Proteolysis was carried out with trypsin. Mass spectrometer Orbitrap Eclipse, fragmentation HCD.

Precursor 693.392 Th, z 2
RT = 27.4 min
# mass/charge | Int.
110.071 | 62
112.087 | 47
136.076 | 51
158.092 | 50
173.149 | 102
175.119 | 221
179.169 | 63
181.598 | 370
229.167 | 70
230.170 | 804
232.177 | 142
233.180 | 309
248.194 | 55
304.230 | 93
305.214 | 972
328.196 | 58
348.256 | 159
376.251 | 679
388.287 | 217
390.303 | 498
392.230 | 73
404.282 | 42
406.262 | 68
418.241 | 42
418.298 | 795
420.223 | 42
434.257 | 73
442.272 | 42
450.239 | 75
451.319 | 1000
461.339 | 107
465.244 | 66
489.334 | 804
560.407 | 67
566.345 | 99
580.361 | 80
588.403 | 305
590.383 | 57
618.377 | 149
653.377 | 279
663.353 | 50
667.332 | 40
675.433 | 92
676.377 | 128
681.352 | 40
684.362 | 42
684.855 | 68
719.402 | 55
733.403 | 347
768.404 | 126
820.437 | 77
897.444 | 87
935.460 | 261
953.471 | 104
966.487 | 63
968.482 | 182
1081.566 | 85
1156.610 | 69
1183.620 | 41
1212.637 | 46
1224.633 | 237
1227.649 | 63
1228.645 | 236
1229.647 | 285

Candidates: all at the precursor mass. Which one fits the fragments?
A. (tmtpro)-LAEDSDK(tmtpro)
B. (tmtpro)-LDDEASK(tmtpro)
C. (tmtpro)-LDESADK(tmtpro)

A
Matched fragment ions of the b and y series: 12 for A, 4 for B and 6 for C.

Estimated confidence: near certain, 99%
Assignments: 305.214 whole tag; 390.303 a1; 418.298 b1; 451.319 y1; 461.339 a2; 489.334 b2; 566.345 y2; 590.383 a3; 618.377 b3; 653.377 y3; 733.403 b4; 768.404 y4; 820.437 b5; 897.444 y5; 935.460 b6; 968.482 y6